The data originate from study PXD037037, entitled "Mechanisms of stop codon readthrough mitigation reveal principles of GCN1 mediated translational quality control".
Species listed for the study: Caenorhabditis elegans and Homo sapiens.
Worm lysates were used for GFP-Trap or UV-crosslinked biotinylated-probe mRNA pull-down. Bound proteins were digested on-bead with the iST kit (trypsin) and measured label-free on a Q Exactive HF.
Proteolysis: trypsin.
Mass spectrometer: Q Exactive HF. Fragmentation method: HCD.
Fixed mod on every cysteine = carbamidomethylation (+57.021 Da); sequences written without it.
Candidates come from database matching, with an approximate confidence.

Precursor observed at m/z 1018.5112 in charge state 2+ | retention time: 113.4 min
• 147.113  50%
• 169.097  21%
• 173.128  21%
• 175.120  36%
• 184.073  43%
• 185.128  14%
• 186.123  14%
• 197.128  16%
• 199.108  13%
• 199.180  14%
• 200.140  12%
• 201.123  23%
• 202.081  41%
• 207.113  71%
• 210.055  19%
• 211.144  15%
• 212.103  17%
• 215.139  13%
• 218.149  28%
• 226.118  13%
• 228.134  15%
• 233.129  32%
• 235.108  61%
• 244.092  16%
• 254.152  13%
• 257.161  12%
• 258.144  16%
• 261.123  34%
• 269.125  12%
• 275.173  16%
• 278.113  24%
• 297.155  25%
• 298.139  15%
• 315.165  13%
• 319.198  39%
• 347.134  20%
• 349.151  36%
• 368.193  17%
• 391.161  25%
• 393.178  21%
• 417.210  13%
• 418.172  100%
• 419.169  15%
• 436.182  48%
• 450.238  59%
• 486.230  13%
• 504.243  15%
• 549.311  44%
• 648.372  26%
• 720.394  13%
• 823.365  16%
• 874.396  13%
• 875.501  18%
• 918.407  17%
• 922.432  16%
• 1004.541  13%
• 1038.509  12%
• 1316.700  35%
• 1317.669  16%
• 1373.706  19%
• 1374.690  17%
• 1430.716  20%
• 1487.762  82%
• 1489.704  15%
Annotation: y1 147.113, y2 218.149, y3 319.198, y4 450.238, y5 549.311, y6 648.372, y8 875.501, y9 1004.541, y12 1316.700, y13 1373.706, y14 1430.716, y15 1487.762, b2 235.108, b3 349.151, b4 436.182, y2-H2O 200.140, y2-NH3 201.123, b4-H2O 418.172, a2 207.113, internal-NS-H2O 184.073, internal-NS 202.081, internal-PN 212.103, internal-NL 228.134, internal-EN 244.092, internal-SIG 258.144, internal-GPN 269.125, internal-YN 278.113, internal-NSI-H2O 297.155, internal-NSI 315.165
Rank 1: AYNSIGGGPNTENLVVMTAK (prob. 99%)
Modifications: none; Chemical formula: C87H142N24O30S; Calculated monoisotopic mass: 2035.0044 Da; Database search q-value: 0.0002; Protein match: Fibronectin type-III domain-containing protein (let-805, Q9UB28); Position in protein: 2093-2112; Taxon: Caenorhabditis elegans